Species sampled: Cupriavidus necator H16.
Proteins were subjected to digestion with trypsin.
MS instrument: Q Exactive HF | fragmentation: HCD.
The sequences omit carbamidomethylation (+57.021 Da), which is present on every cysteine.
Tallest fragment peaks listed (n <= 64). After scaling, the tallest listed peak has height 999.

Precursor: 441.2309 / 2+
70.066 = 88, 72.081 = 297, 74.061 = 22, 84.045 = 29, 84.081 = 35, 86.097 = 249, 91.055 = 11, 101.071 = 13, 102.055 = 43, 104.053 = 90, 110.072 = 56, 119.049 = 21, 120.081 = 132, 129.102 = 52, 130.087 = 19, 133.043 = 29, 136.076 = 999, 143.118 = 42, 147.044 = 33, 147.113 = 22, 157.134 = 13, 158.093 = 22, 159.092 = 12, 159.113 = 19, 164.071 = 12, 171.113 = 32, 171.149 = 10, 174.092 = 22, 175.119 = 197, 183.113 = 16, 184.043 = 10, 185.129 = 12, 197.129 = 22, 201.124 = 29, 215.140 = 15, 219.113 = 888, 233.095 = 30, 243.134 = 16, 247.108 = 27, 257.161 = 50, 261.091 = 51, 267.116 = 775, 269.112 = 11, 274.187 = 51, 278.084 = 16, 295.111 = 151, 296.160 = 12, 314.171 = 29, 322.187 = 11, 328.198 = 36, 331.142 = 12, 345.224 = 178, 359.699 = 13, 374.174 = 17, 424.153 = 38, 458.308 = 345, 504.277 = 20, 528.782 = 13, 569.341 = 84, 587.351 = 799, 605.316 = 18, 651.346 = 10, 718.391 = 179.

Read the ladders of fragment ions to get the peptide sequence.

Neutral mass 880.447 Da (precursor m/z 441.2309, 2+).

y series, read from the C-terminus, starting from water plus a proton (19.018):
y1 175.119: +156.101 = R
y2 274.187: +99.068 = V
y3 345.224: +71.037 = A
y4 458.308: +113.084 = L/I
y5 587.351: +129.043 = E
y6 718.391: +131.040 = M
What remains between the final y ion and the whole peptide (MH+)? 163.06 = Y

b ions read from the N-terminal end; the starting point is a proton (1.007):
b2 295.111: +294.104 = maybe F + M(+15.99), or M + Y; order not shown
b3 424.153: +129.042 = E

The assignment is YMELAVR, and calculation gives its mass as 880.448 Da. The mass differences alone cannot distinguish L from I.

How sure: firm, 99%
Assignments:
Imm-V 72.081
Imm-E-H2O 84.045
Imm-L/I 86.097
Imm-E 102.055
Imm-M 104.053
Imm-Y 136.076
int. AV-CO 143.118
int. LA-CO 157.134
y1-NH3 158.093
int. AV 171.113
y1 175.119
int. LA 185.129
int. EL-CO 215.140
int. ME-CO 233.095
int. EL 243.134
y2-NH3 257.161
int. ME 261.091
a2 267.116
y2 274.187
b2 295.111
int. ELA-H2O 296.160
int. ELA 314.171
y3-NH3 328.198
y3 345.224
y6^2 359.699
int. MEL 374.174
b3 424.153
y4 458.308
y5-H2O 569.341
y5 587.351
y6 718.391